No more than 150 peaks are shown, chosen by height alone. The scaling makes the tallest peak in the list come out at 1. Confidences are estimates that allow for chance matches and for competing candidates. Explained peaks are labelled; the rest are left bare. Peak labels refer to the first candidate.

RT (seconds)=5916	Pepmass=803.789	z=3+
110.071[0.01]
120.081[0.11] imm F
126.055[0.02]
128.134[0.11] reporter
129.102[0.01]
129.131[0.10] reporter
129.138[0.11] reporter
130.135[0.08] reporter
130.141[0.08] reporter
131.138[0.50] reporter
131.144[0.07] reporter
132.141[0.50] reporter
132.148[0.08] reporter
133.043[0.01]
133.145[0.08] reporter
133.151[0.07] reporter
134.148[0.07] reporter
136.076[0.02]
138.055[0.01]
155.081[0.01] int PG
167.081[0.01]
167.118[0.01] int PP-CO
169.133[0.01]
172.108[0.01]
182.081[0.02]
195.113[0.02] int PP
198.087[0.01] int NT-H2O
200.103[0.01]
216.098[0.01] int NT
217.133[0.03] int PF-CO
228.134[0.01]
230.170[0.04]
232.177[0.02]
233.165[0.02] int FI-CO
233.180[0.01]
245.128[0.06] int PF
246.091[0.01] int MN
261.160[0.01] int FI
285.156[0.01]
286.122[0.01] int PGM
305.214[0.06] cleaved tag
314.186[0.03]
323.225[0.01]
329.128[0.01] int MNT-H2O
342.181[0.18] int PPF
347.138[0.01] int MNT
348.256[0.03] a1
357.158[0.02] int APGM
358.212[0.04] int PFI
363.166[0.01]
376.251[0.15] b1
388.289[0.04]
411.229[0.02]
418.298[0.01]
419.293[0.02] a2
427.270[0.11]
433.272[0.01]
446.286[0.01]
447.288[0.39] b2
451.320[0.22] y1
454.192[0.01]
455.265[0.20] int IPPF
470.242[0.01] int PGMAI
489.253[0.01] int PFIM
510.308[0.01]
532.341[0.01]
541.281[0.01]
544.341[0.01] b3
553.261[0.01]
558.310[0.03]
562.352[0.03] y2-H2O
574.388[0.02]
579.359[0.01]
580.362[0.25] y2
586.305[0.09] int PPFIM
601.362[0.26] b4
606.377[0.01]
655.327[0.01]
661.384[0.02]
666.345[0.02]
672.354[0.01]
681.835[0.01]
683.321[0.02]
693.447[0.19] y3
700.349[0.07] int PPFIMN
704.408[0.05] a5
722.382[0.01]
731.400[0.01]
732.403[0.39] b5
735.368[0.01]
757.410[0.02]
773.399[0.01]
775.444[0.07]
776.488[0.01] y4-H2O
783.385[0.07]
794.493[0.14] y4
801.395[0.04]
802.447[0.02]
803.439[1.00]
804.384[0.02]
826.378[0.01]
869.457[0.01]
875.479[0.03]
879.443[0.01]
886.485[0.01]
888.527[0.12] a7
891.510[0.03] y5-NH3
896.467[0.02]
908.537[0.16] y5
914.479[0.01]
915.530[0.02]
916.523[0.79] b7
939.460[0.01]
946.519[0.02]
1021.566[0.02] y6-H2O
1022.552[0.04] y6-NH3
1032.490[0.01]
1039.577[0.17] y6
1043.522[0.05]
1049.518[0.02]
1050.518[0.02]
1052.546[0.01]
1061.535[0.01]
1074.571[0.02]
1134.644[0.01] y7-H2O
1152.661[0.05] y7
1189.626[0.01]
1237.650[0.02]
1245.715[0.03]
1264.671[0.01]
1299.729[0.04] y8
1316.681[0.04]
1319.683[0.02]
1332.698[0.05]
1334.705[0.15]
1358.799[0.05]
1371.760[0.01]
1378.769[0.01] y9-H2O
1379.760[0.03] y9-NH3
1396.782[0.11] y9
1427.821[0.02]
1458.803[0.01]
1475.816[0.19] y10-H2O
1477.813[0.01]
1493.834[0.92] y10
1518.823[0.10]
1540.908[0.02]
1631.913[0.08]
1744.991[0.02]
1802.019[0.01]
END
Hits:
- (tmtpro)-AAPGMAIPPFIMNTLEK(tmtpro), probability 99%
PTMs: a TMTpro tag on the N-terminus and a TMTpro tag on K17 | Molecular formula: C98[13C]14H183N21[15N]4O28S2 | Theoretical neutral mass: 2408.3457 Da | Intensity explained: 73% | Species: Rattus norvegicus

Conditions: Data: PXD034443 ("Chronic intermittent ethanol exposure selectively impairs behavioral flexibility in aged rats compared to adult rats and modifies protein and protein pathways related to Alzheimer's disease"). The sample was sourced from Rattus norvegicus. Sample conditions: material: hippocampus; time: aged (70 weeks old at start); tmt mix: ethanol gavage and water gavage rats; fraction: 18. Digestion of the proteins employed trypsin. For these measurements the instrument was Q Exactive HF.